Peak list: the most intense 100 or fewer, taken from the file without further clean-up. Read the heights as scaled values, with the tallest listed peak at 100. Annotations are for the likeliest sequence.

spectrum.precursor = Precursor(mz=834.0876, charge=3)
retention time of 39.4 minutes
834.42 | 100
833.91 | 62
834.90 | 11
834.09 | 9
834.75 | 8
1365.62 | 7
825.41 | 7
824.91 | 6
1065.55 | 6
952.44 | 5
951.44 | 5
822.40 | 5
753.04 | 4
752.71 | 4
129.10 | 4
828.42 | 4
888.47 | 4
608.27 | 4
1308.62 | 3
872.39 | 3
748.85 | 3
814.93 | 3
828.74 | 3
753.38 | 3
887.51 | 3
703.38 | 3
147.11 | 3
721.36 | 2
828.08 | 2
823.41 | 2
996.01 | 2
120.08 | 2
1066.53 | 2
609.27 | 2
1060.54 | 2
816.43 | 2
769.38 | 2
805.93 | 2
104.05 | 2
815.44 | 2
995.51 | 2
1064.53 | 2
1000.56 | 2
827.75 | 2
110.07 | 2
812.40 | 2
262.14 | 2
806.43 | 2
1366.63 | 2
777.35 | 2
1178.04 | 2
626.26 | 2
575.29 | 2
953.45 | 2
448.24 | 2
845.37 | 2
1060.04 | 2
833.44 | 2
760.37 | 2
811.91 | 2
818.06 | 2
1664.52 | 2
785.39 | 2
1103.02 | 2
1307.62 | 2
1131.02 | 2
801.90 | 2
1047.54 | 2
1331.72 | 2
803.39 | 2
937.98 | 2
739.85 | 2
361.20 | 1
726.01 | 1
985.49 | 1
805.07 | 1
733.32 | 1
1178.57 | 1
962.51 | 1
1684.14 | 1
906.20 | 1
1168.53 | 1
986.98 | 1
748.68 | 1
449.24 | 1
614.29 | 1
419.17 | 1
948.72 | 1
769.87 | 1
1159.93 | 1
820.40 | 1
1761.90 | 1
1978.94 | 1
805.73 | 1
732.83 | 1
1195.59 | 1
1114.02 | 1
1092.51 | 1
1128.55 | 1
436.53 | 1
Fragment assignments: [(147.11, "y1 +K"), (575.29, "y5"), (703.38, "y6 +K"), (887.51, "y8 +AL"), (1331.72, "y12"), (814.93, "y15++ +PEA"), (888.47, "y16++ +F"), (937.98, "y17++ +V"), (995.51, "y18++ +D"), (1060.04, "y19++ +E"), (1128.55, "y20++ +H"), (752.71, "y20+++"), (626.26, "b5"), (872.39, "b7 +VF"), (129.10, "y1-H2O"), (805.93, "y15-H2O++"), (951.44, "b8-H2O"), (828.42, "precursor-NH3+++"), (110.07, "imm H"), (120.08, "imm F"), (753.04, "y20+++ M+1"), (753.38, "y20+++ M+2"), (815.44, "y15++ M+1"), (952.44, "b8-H2O M+1"), (953.45, "b8-H2O M+2"), (996.01, "y18++ M+1"), (1060.54, "y19++ M+1")]
Likeliest peptide: PFHEDVFPEAETTLALKGHSFK - near certain
Formula: C116H170N28O34 | Calculated mass: 2499.2434 Da | Mass error: -1.0 ppm | Share of listed intensity explained: 19% | Bond coverage: 11 of 21

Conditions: The sample: run type: standard. MS2 fragmentation method: HCD. Sample: chemically synthesised peptides.